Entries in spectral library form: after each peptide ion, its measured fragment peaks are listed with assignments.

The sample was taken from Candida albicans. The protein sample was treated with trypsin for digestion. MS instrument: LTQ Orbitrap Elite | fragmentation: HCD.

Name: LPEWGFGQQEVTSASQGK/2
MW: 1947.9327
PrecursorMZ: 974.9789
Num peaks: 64
101.072 14 imm Q
102.056 15 imm E
110.072 22
120.082 48 imm F
129.103 56 y1-18
130.066 14
130.087 17 y1-17
136.076 22
147.114 28 y1
159.092 49 imm W
183.150 60 a2
186.125 16 y2-18
199.109 25 internal PE-28
204.135 88 y2
211.145 65 b2
216.100 13 internal SQ
226.120 16
227.104 100 internal PE
244.109 14 internal WG
314.184 22 y3-18
315.167 30 y3-17
322.178 14 b3-18
332.194 26 y3
340.190 75 b3
367.201 18
375.135 13
385.189 16
413.184 45 internal PEW
419.228 93 y4
470.206 37 internal PEWG
490.264 42 y5
498.274 39 a4
526.270 22 b4
568.283 12
577.298 67 y6
583.290 13 b5
589.281 19
617.275 17 internal PEWGF
678.345 96 y7
684.395 14
702.365 19 a6
712.385 25
730.357 19 b6
777.414 42 y8
802.358 15
805.387 32 y15^2+
864.383 15
906.458 31 y9
915.438 13 b8
918.435 40 y17^2+
966.476 19
977.480 25
1016.489 13
1017.495 21 y10-17
1034.516 33 y10
1145.556 15 y11-17
1162.570 18 y11
1172.540 15 b10
1219.599 71 y12
1366.673 27 y13
1406.662 14 y14-17
1423.689 69 y14
1609.774 24 y15
1738.809 15 y16
ID confidence: confident

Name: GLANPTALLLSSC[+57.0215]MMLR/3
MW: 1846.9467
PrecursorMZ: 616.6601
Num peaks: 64
102.056 6
104.054 10 imm M
105.067 7
110.072 10
120.082 30
129.103 12
130.087 7
133.044 13 imm C(cam)
136.076 22
141.067 7
143.119 83 a2
147.077 7
147.114 11
157.134 6 internal LA-28
158.093 10 y1-17
159.093 7
171.114 65 b2
173.130 16 internal LS-28
175.120 40 y1
181.098 13 internal PT-18
185.130 8 internal LA
185.166 7
186.088 9 internal AN
197.130 9
197.166 8
199.109 11 internal PT
199.181 13 internal LL-28
201.124 13 internal LS
212.104 6 internal NP
223.108 6
227.176 10 internal LL
240.136 7
242.152 19 b3
248.072 8 internal SC[+57.0215]
252.135 17 internal PTA-18
270.146 23 internal PTA
288.205 13 y2
311.174 10
355.236 13
366.180 8
383.232 25 internal PTAL
419.247 20 y3
468.320 7
496.315 12 internal PTALL
550.288 32 y4
590.297 6
608.311 7 b7-17
618.315 6
625.333 15 b7
677.346 6
710.319 34 y5
712.315 6
721.398 9 b8-17
738.419 21 b8
797.352 45 y6
848.355 8
851.500 9 b9
866.368 7 y7-18
884.383 100 y7
997.469 42 y8
1008.442 7
1110.553 15 y9
1223.640 7 y10
1294.665 6 y11
ID confidence: confident

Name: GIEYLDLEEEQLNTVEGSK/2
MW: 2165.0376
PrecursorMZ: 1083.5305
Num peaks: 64
102.056 18 imm E
110.072 20
120.082 13
129.103 14 y1-18
136.076 30 imm Y
143.119 86 a2
147.114 18 y1
171.114 100 b2
171.150 21
199.109 18
199.145 19
201.125 12 internal TV
229.119 22 internal LD
243.135 16 internal IE
253.095 14
265.119 21 internal EY-28
268.131 14 internal VEG-18
286.141 16 internal VEG
291.168 42 y3
293.115 18 internal EY
300.157 80 b3
392.184 24 internal YLD
402.199 15 y4-18
420.211 46 y4
463.222 32 b4
499.269 24
516.297 83
519.282 26 y5
601.264 14
619.276 20
620.333 26 y6
630.338 22
691.333 18 b6
704.365 23
719.356 25
732.360 15
734.372 43 y7
804.412 16 b7
826.463 60
847.458 30 y8
869.422 18
942.459 14
957.503 85 y9-18
975.514 23 y9
984.444 19
985.977 15
1034.515 13
1072.528 47
1076.027 22
1104.556 32 y10
1185.616 38
1212.559 19
1233.606 41 y11
1300.647 53
1343.602 14
1344.620 15
1362.644 40 y12
1437.703 77
1448.757 23
1449.758 31
1475.729 20 y13
1590.760 41 y14
1607.808 28
1703.840 14 y15
ID confidence: confident

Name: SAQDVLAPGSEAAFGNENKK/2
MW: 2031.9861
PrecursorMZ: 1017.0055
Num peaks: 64
101.072 13 imm Q
129.103 4 y1-18
131.082 4 a2
149.855 4
149.967 3
159.077 8 b2
200.104 3 internal AQ
213.161 3 internal VL
215.104 6 internal DV
244.094 23 internal QD
261.121 3
287.136 10 b3
315.133 7 internal AQD
328.189 8 internal DVL
341.185 3
343.163 10 internal QDV
355.163 3
371.160 3 internal PGSE
384.153 7 b4-18
385.136 3 b4-17
389.253 3 y3
399.226 5 internal DVLA
402.164 40 b4
414.202 3 internal AQDV
439.224 3
442.196 5 internal PGSEA
456.215 3
466.196 4
468.251 4
473.243 12
483.223 12 b5-18
501.233 25 b5
513.233 4 internal PGSEAA
515.247 3
554.261 3
569.296 4
572.269 4
586.282 5
596.310 7 b6-18
614.318 11 b6
632.339 3 y5
640.338 3
667.345 4 b7-18
674.832 10 y13^2+
685.356 9 b7
689.363 12 y6
710.352 4 y14^2+
836.430 10 y7
907.465 7 y8
960.400 3
978.506 8 y9
1107.546 3 y10
1194.580 3 y11
1202.557 5
1220.562 3
1251.601 6 y12
1253.623 3
1330.646 6 y13-18
1331.634 13 y13-17
1348.657 100 y13
1402.672 4 y14-17
1419.697 28 y14
1515.771 3
1532.779 17 y15
ID confidence: confident